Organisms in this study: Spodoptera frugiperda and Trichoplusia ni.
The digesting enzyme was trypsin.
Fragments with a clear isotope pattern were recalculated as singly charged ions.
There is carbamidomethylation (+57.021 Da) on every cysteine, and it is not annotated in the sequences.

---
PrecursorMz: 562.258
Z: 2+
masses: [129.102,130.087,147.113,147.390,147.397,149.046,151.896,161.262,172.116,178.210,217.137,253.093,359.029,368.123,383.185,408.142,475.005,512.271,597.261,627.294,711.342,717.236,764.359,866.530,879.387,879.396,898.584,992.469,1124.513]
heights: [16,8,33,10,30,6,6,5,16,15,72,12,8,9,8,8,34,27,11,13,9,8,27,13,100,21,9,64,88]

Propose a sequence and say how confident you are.
MLDHDYTTK
Match confidence: 0.99

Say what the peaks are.
y1-H2O 129.10
y1-NH3 130.09
y1 147.11
a2 217.14
int DH 253.09
int DHD 368.12
y4 512.27
y5 627.29
y6 764.36
y7 879.39
y8 992.47